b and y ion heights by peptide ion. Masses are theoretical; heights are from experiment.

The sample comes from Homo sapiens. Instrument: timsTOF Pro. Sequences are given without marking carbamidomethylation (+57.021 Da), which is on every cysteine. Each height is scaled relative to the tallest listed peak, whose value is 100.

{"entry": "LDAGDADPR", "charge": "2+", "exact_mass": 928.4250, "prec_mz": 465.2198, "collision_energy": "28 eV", "masses": [272.172, 387.199, 458.236, 573.263, 630.284, 701.321, 816.348], "heights": [100, 34, 32, 50, 29, 66, 21], "label": ["y2", "y3", "y4", "y5", "y6", "y7", "y8"]}

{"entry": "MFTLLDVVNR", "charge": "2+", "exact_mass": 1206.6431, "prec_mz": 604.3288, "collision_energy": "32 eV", "masses": [279.116, 380.164, 487.299, 493.248, 602.326, 715.410, 828.494, 929.541], "heights": [20, 42, 22, 29, 49, 39, 24, 100], "label": ["b2", "b3", "y4", "b4", "y5", "y6", "y7", "y8"]}

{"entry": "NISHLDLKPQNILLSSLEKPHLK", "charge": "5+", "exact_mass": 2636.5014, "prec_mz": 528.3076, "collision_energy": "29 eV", "masses": [397.256, 476.285, 494.309, 519.801, 565.309, 622.404, 743.922, 751.446, 951.562, 1038.594], "heights": [33, 65, 70, 85, 35, 73, 100, 65, 48, 48], "label": ["y3", "y8^2", "y4", "y9^2", "b5", "y5", "b13^2", "y6", "y8", "y9"]}

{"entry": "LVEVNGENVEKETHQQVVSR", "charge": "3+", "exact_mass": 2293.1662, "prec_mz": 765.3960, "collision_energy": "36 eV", "masses": [342.202, 427.236, 441.271, 460.288, 477.759, 588.346, 716.405, 777.405, 841.926, 853.464, 855.421, 870.437, 927.459, 976.993, 1041.514, 1083.532, 1083.554, 1091.048, 1211.627, 1211.649], "heights": [70, 63, 55, 20, 95, 48, 54, 43, 82, 53, 40, 60, 100, 48, 70, 90, 34, 50, 92, 23], "label": ["b3", "y7^2", "b4", "y4", "y8^2", "y5", "y6", "y13^2", "y14^2", "y7", "b8", "y15^2", "y16^2", "y17^2", "y18^2", "b10", "y9", "y19^2", "b11", "y10"]}

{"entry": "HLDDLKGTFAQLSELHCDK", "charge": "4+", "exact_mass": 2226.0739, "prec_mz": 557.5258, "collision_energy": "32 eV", "masses": [251.150, 366.177, 422.170, 440.730, 481.204, 501.240, 549.783, 559.229, 565.269, 594.288, 613.812, 670.354, 672.313, 713.870, 722.383, 753.356, 778.391, 779.405, 801.356, 888.388, 983.478, 1001.472, 1098.558, 1200.568, 1426.733], "heights": [62, 39, 100, 24, 64, 52, 70, 88, 61, 63, 55, 68, 45, 64, 64, 79, 94, 23, 47, 61, 44, 44, 31, 13, 49], "label": ["b2", "b3", "y3", "b8^2", "b4", "y8^2", "b10^2", "y4", "y9^2", "b5", "b11^2", "b12^2", "y5", "b13^2", "b6", "y13^2", "b14^2", "b7", "y6", "y7", "b17^2", "y8", "b10", "y10", "b13"]}

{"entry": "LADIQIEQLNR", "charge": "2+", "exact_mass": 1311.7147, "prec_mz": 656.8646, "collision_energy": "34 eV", "masses": [289.162, 300.155, 402.246, 413.239, 530.305, 541.298, 654.382, 659.347, 772.431, 783.425, 900.490, 911.483, 1013.574, 1128.601, 1199.638], "heights": [14, 12, 20, 11, 19, 28, 11, 57, 100, 7, 55, 8, 17, 32, 29], "label": ["y2", "b3", "y3", "b4", "y4", "b5", "b6", "y5", "y6", "b7", "y7", "b8", "y8", "y9", "y10"]}

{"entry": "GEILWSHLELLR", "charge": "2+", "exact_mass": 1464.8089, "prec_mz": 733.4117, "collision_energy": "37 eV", "masses": [300.155, 401.287, 413.239, 530.330, 599.319, 643.414, 686.351, 780.473, 823.410, 867.505, 1053.584, 1065.536, 1166.668, 1279.752], "heights": [24, 21, 38, 55, 30, 67, 18, 26, 28, 100, 20, 3, 18, 11], "label": ["b3", "y3", "b4", "y4", "b5", "y5", "b6", "y6", "b7", "y7", "y8", "b9", "y9", "y10"]}

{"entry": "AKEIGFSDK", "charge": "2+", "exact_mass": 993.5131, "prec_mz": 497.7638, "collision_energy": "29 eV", "masses": [329.182, 442.266, 496.240, 553.262, 666.346, 795.388], "heights": [33, 51, 28, 48, 78, 100], "label": ["b3", "b4", "y4", "y5", "y6", "y7"]}

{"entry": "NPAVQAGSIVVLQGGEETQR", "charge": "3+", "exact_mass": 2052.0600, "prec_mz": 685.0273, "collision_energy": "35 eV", "masses": [382.208, 510.267, 533.268, 581.304, 638.326, 662.310, 719.332, 725.358, 776.353, 838.442, 904.412, 937.510, 1017.496, 1036.579, 1116.564, 1215.633], "heights": [42, 61, 30, 33, 28, 34, 21, 29, 72, 100, 45, 46, 39, 25, 30, 31], "label": ["b4", "b5", "y4", "b6", "b7", "y5", "y6", "b8", "y7", "b9", "y8", "b10", "y9", "b11", "y10", "y11"]}

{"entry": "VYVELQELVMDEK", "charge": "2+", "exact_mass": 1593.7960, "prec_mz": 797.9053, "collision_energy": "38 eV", "masses": [263.139, 276.155, 362.207, 391.182, 491.250, 522.223, 604.334, 621.291, 732.393, 734.375, 861.435, 863.418, 974.519, 991.477, 1073.588, 1104.561, 1204.628, 1233.603, 1319.655, 1332.672, 1495.735], "heights": [82, 30, 17, 52, 75, 56, 69, 100, 63, 33, 59, 39, 40, 46, 24, 55, 54, 58, 34, 33, 22], "label": ["b2", "y2", "b3", "y3", "b4", "y4", "b5", "y5", "b6", "y6", "b7", "y7", "b8", "y8", "b9", "y9", "b10", "y10", "b11", "y11", "y12"]}

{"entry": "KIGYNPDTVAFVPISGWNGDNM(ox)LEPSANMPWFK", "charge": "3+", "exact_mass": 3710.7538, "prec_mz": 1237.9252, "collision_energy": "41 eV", "masses": [480.261, 577.313, 988.510, 1077.519, 1204.046, 1206.615, 1305.684, 1319.645], "heights": [39, 100, 18, 69, 48, 61, 31, 77], "label": ["y3", "y4", "b9", "y9", "y21^2", "b11", "b12", "y11"]}

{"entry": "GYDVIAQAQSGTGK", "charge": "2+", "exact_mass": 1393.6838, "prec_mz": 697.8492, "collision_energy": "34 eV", "masses": [204.134, 221.092, 305.182, 336.119, 362.203, 435.187, 449.235, 548.271, 577.294, 619.309, 648.331, 747.367, 776.390, 818.404, 847.427, 946.463, 960.511, 1033.495, 1059.579, 1174.606], "heights": [7, 9, 5, 65, 6, 29, 19, 17, 18, 11, 36, 5, 35, 4, 100, 2, 63, 6, 11, 10], "label": ["y2", "b2", "y3", "b3", "y4", "b4", "y5", "b5", "y6", "b6", "y7", "b7", "y8", "b8", "y9", "b9", "y10", "b10", "y11", "y12"]}

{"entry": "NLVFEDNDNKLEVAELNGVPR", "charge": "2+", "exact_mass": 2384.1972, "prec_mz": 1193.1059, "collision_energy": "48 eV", "masses": [272.172, 655.389, 718.341, 784.431, 855.468, 1196.663], "heights": [86, 31, 91, 100, 92, 42], "label": ["y2", "y6", "b6", "y7", "y8", "y11"]}